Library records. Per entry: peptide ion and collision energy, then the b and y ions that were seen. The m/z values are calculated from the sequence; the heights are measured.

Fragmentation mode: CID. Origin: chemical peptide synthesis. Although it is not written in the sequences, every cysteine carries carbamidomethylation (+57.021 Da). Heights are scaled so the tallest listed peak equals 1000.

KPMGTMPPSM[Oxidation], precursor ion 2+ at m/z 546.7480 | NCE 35
m/z 166.053 (I 245) <y1>
m/z 226.155 (I 107) <b2>
m/z 253.085 (I 47) <y2>
m/z 258.136 (I 18) <b5++>
m/z 350.138 (I 117) <y3>
m/z 357.195 (I 55) <b3>
m/z 372.183 (I 64) <b7++>
m/z 414.217 (I 43) <b4>
m/z 420.709 (I 53) <b8++>
m/z 447.191 (I 1000) <y4>
m/z 464.225 (I 255) <b9++>
m/z 515.265 (I 774) <b5>
m/z 578.231 (I 70) <y5>
m/z 646.305 (I 881) <b6>
m/z 679.279 (I 17) <y6>
m/z 736.300 (I 47) <y7>
m/z 743.358 (I 132) <b7>
m/z 840.411 (I 52) <b8>
m/z 867.341 (I 112) <y8>
m/z 927.443 (I 495) <b9>
m/z 964.394 (I 7) <y9>

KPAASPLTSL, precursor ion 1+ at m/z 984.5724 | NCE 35
m/z 297.192 (I 31) <b3>
m/z 320.182 (I 42) <y3>
m/z 368.229 (I 140) <b4>
m/z 433.266 (I 56) <y4>
m/z 455.261 (I 775) <b5>
m/z 530.318 (I 866) <y5>
m/z 552.314 (I 80) <b6>
m/z 617.350 (I 305) <y6>
m/z 665.398 (I 558) <b7>
m/z 688.388 (I 124) <y7>
m/z 759.425 (I 144) <y8>
m/z 766.446 (I 1000) <b8>
m/z 853.478 (I 986) <b9>
m/z 856.477 (I 723) <y9>

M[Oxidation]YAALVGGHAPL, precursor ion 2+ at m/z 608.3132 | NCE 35
m/z 229.155 (I 257) <y2>
m/z 276.150 (I 2) <y6++>
m/z 300.192 (I 81) <y3>
m/z 311.106 (I 241) <b2>
m/z 382.143 (I 400) <b3>
m/z 382.227 (I 400) <y8++>
m/z 437.251 (I 40) <y4>
m/z 453.180 (I 240) <b4>
m/z 453.264 (I 240) <y10++>
m/z 458.721 (I 24) <b9++>
m/z 494.239 (I 297) <b10++>
m/z 494.272 (I 297) <y5>
m/z 542.766 (I 128) <b11++>
m/z 551.294 (I 1000) <y6>
m/z 566.264 (I 430) <b5>
m/z 650.362 (I 618) <y7>
m/z 665.333 (I 592) <b6>
m/z 722.354 (I 119) <b7>
m/z 763.446 (I 404) <y8>
m/z 779.376 (I 29) <b8>
m/z 834.483 (I 561) <y9>
m/z 905.520 (I 396) <y10>
m/z 916.435 (I 124) <b9>
m/z 987.472 (I 555) <b10>
m/z 1068.584 (I 22) <y11>
m/z 1084.524 (I 4) <b11>